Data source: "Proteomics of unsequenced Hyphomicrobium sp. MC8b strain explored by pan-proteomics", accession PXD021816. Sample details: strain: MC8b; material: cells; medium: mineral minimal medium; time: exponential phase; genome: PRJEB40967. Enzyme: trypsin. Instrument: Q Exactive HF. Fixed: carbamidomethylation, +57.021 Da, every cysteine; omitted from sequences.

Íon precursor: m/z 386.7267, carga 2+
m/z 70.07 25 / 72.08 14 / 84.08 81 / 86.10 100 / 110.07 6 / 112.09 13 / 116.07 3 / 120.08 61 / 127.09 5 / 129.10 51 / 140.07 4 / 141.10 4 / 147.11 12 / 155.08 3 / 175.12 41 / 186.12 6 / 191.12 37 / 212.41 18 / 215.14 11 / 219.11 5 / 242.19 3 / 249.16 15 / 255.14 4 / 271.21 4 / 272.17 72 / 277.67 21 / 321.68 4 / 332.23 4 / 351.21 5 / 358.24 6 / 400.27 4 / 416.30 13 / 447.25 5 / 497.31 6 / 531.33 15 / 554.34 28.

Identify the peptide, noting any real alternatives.
* AFGPKPR	high

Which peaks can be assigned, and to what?
70.07 = imm. P, 84.08 = imm. K-NH3, 112.09 = imm. R-NH3, 120.08 = imm. F, 127.09 = int GP-CO, 155.08 = int GP, 175.12 = y1, 191.12 = a2, 219.11 = b2, 249.16 = y4²⁺, 255.14 = y2-NH3, 272.17 = y2, 277.67 = y5²⁺, 351.21 = y6²⁺, 400.27 = y3, 497.31 = y4, 554.34 = y5

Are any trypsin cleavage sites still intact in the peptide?
Missed sites: 0.